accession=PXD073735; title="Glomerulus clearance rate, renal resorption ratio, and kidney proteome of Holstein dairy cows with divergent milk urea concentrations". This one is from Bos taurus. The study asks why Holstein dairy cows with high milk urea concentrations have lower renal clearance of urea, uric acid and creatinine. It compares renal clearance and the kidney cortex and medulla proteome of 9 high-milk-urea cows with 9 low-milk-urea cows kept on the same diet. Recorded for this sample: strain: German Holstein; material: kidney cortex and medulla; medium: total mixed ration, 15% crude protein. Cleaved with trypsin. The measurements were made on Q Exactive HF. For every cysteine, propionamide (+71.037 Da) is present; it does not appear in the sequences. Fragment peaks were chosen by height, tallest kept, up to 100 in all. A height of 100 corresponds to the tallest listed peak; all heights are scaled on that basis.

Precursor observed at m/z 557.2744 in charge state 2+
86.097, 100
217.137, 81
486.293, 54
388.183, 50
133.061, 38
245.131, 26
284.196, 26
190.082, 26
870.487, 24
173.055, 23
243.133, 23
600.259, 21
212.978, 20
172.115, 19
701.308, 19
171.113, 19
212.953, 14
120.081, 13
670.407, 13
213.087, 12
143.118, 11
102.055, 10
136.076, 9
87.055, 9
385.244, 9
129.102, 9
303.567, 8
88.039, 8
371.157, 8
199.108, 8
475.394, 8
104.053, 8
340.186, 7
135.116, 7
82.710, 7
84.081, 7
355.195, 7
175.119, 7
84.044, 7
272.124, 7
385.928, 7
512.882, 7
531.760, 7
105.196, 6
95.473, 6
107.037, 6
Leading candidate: GLLETPDPTGN
Estimated confidence: almost certain, 99%
Modified residues: none
Formula: C47H76N12O19
Explained intensity: 51%
Bond coverage: 7 of 10
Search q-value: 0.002
Source protein: Hydroxyproline dehydrogenase (PRODH2, A6QQ74)
Neutral mass: 1112.534 Da
Termini: one end was not made by the enzyme
Assignments:
  84.044 immonium E-H2O
  86.097 immonium L/I
  87.055 immonium N
  88.039 immonium D
  102.055 immonium E
  133.061 y1+
  143.118 a2+
  171.113 b2+
  173.055 y2-NH3+
  190.082 y2+
  199.108 internal-TP
  213.087 internal-PD
  243.133 internal-LE
  284.196 b3+
  371.157 y4-NH3+
  388.183 y4+
  600.259 y6+
  701.308 y7+